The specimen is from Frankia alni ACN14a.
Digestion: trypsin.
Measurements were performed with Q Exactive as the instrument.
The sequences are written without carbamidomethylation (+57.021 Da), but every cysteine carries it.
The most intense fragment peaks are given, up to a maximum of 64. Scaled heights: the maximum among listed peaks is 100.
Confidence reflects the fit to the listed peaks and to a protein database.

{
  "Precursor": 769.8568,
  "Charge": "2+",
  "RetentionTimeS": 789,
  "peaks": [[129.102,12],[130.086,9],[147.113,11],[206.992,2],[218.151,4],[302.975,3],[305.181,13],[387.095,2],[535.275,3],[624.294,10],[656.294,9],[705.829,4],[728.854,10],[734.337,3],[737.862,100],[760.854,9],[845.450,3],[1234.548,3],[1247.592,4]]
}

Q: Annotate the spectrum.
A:
147.113 → y1 +K
218.151 → y2 +A
305.181 → y3 +S
535.275 → y5 +TE
656.294 → y12++
705.829 → y13++ +V
734.337 → y14++ +G
1234.548 → b12
129.102 → y1-H2O
130.086 → y1-NH3
845.450 → y8-CH4SO
1247.592 → y12-CH4SO
624.294 → y12-CH4SO++
737.862 → precursor-CH4SO++
760.854 → precursor-H2O++

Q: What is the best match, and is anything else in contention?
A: AGVGSEEM[+15.9949]RATESAK
Confidence in the match: high, 99%

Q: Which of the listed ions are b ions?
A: b12.